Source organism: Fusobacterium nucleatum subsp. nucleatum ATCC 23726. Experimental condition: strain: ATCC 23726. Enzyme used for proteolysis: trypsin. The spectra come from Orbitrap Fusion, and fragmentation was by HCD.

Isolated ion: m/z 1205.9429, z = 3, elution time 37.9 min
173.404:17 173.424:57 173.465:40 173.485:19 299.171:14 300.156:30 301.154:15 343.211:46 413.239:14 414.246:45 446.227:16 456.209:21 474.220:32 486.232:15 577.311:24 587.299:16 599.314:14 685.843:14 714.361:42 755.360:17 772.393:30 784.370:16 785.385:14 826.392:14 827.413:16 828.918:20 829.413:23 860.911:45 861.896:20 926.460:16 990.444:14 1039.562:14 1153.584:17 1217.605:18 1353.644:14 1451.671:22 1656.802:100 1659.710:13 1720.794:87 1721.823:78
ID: ITDSGINALANSNVIADLLPATSFNLM(+15.99)EHYAPAR
How sure: 90%
Theoretical neutral mass: 3614.8039 Da
Intensity explained: 59%
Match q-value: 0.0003
Measured neutral mass: 3614.807 Da
Order not shown by the fragments: I1-G5, N7-A8, L9-L19, P20-T22, S23-L26, M27-E28, P32-R34
Peaks accounted for: 299.171 is INA internal, 300.156 is IAD internal, 343.211 is y3, 413.239 is IADL internal, 414.246 is y4, 446.227 is a5, 456.209 is b5-H2O, 474.220 is b5, 577.311 is y5, 587.299 is b6, 714.361 is y6, 755.360 is b8-NH3, 772.393 is b8, 826.392 is y7-NH3, 860.911 is y15(2+), 990.444 is y8, 1353.644 is b14-NH3, 1451.671 is y12, 1656.802 is y15-CH4SO, 1720.794 is y15